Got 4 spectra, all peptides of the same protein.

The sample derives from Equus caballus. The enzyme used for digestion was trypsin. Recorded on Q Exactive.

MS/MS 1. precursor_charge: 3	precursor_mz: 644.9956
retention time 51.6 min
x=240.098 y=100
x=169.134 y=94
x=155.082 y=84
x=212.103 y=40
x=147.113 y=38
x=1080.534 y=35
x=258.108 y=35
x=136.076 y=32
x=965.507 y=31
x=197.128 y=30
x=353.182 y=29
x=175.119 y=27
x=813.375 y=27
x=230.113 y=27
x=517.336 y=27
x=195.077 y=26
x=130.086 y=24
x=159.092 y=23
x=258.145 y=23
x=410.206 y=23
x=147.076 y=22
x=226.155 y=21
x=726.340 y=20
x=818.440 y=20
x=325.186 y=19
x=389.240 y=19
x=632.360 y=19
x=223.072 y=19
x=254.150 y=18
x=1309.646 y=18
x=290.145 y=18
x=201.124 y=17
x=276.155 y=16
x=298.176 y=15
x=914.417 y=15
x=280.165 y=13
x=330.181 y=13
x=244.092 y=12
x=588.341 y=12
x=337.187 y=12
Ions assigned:
- 147.113: y1 +K
- 276.155: y2 +E
- 389.240: y3 +L
- 517.336: y4 +K
- 632.360: y5 +D
- 818.440: y6 +W
- 965.507: y7 +F
- 1080.534: y8 +D
- 1309.646: y10 +TQ
- 258.108: b2 +EQ
- 130.086: y1-NH3
- 258.145: y2-H2O
- 240.098: b2-H2O
- 353.182: b3-H2O
- 410.206: b4-H2O
- 230.113: a2
- 155.082: internal-GP
- 169.134: internal-PV-CO
- 197.128: internal-PV
- 201.124: internal-VT
- 244.092: internal-QD
- 254.150: internal-GPV
- 280.165: internal-PVT-H2O
- 298.176: internal-PVT
- 159.092: imm W
Proposed sequence: EQLGPVTQDFWDKLEK
Reliability: confident

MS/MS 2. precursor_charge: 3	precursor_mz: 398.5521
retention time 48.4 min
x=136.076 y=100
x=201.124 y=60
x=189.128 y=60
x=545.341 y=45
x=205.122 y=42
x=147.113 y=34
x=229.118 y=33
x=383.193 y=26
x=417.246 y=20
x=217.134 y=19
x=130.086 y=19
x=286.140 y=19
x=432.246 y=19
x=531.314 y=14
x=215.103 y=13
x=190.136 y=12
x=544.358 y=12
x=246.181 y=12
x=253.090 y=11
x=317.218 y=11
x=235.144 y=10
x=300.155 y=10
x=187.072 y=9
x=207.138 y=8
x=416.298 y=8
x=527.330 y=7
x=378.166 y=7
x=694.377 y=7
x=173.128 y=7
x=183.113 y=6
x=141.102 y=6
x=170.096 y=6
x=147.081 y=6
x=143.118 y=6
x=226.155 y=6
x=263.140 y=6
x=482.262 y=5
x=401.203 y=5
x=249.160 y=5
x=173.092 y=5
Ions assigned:
- 147.113: y1 +K
- 246.181: y2 +V
- 317.218: y3 +A
- 432.246: y4 +D
- 531.314: y5 +V
- 694.377: y6 +Y
- 229.118: b2 +DL
- 300.155: b3 +A
- 401.203: b4 +T
- 130.086: y1-NH3
- 383.193: b4-H2O
- 482.262: b5-H2O
- 201.124: a2
- 173.092: internal-AT
- 187.072: internal-DA
- 215.103: internal-VD
- 235.144: internal-VY-CO
- 263.140: internal-VY
- 286.140: internal-VDA
- 378.166: internal-YVD
- 136.076: imm Y
Proposed sequence: DLATVYVDAVK
Reliability: confident

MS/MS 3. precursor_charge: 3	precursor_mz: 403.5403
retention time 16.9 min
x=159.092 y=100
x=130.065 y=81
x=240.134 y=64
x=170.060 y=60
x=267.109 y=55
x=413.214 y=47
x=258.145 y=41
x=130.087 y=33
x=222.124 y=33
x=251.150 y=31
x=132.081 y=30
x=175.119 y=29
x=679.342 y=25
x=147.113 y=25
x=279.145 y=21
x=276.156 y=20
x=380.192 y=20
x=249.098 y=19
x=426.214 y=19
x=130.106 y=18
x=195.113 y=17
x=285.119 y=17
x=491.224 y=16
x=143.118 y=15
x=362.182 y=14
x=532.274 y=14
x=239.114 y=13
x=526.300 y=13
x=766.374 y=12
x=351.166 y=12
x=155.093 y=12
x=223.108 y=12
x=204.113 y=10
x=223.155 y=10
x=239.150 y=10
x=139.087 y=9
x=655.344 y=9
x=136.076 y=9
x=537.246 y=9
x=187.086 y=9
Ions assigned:
- 147.113: y1 +K
- 276.156: y2 +E
- 413.214: y3 +H
- 526.300: y4 +L
- 655.344: y5 +E
- 240.134: b2 +(pyro)-QK
- 426.214: b3 +W
- 130.087: y1-NH3
- 258.145: y2-H2O
- 766.374: y6-NH3
- 222.124: b2-H2O
- 223.108: b2-NH3
- 537.246: b4-NH3
- 223.155: internal-LH-CO
- 239.114: internal-HE-CO
- 249.098: internal-HE-H2O
- 251.150: internal-LH
- 267.109: internal-HE
- 362.182: internal-ELH-H2O
- 380.192: internal-ELH
- 159.092: imm W
Proposed sequence: (pyro)-QKWQELHEK
Reliability: confident

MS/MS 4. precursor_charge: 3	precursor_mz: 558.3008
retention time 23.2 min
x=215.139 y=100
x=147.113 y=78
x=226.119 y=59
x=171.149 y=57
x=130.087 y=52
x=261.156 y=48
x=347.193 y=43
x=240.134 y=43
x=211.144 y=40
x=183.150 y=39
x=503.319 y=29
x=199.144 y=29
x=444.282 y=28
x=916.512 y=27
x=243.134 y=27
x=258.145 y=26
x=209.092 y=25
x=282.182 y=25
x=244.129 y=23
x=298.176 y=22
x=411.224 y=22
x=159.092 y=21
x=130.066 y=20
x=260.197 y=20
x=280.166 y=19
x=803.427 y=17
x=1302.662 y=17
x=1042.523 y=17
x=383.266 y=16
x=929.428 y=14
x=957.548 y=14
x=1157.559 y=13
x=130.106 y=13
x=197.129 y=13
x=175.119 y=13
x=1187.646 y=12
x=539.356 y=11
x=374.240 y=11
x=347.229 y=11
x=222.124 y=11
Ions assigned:
- 147.113: y1 +K
- 261.156: y2 +N
- 374.240: y3 +L
- 957.548: y8
- 1187.646: y10 +TE
- 1302.662: y11 +D
- 243.134: b2 +LE
- 130.087: y1-NH3
- 244.129: y2-NH3
- 215.139: a2
Proposed sequence: LEKDTEGLRQELNK
Reliability: confident

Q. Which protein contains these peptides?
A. Apolipoprotein A-I (APOA1, A0A9L0RR06).

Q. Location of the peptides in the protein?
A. DLATVYVDAVK (36-46), EQLGPVTQDFWDKLEK (85-100), LEKDTEGLRQELNK (98-111), QKWQELHEK (140-148).

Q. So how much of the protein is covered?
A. They account for 47 of the protein's 251 residues (19%).